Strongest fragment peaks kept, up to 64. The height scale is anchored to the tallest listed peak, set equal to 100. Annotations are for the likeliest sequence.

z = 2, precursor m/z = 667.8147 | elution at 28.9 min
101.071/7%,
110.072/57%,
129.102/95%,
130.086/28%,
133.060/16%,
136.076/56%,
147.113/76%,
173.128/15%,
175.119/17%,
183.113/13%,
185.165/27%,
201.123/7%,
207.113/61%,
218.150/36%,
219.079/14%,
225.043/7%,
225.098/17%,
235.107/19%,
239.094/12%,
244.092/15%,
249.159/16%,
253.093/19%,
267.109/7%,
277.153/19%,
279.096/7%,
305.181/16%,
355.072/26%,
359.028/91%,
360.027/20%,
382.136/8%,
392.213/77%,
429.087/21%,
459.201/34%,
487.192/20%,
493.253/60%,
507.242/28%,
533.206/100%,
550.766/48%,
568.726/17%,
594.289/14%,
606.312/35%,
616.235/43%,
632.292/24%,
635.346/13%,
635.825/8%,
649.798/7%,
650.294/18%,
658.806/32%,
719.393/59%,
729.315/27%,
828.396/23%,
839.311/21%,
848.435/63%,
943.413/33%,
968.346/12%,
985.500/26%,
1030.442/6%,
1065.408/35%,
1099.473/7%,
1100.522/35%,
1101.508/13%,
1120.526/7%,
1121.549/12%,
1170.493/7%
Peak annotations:
y1	147.113
y2	218.150
y3	305.181
y4	392.213
y5	507.242
y6	606.312
y7	719.393
y8	848.435
y9	985.500
y9++	493.253
y10	1100.522
y10++	550.766
y11++	632.292
b2	235.107
b4	487.192
b5	616.235
b6	729.315
b7	828.396
b8	943.413
b9	1030.442
y1-H2O	129.102
y1-NH3	130.086
y2-NH3	201.123
b10-H2O	1099.473
b11-H2O	1170.493
a2	207.113
a4	459.201
parent-H2O++	658.806
internal DH-CO	225.098
internal DH	253.093
internal HE	267.109
internal YD	279.096
internal DHE	382.136
H immonium	110.072
Y immonium	136.076
Interpretation: AYDHELVDSSAK
Reliability: 0.99
Modified residues: none; Chemical formula: C57H87N15O22; Backbone bonds with an ion: 11 of 11; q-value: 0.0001; Measured neutral mass: 1333.615 Da; Order taken from the database: none

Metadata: Enzyme: trypsin.